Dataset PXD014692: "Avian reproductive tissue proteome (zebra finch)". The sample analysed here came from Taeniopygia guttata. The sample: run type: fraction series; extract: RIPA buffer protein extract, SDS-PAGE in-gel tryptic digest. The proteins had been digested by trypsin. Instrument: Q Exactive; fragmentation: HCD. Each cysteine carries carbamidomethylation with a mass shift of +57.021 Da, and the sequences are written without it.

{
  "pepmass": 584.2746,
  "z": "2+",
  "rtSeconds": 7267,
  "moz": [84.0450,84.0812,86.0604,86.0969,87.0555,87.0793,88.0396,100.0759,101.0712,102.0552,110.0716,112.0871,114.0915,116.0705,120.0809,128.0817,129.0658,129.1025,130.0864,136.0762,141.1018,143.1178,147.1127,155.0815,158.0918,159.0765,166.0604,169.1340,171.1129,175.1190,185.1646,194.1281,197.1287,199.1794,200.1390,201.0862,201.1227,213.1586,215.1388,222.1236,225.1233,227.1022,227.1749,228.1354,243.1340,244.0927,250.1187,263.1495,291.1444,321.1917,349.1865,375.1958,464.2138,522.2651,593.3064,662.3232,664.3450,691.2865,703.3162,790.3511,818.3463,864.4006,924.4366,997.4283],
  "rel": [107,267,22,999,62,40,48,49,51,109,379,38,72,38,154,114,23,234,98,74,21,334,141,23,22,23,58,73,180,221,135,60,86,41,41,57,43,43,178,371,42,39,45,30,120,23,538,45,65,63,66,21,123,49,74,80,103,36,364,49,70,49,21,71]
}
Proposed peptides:
- AVDW[Dioxidation]AAFAER	leaning
Annotation: {"84.0450": "imm(E-18)", "88.0396": "imm(D)", "102.0552": "imm(E)", "112.0871": "imm(R-17)", "120.0809": "imm(F)", "143.1178": "a2", "158.0918": "y1-17", "171.1129": "b2", "175.1190": "y1", "375.1958": "y3", "522.2651": "y4", "593.3064": "y5", "664.3450": "y6", "864.4006": "b8", "997.4283": "y8"}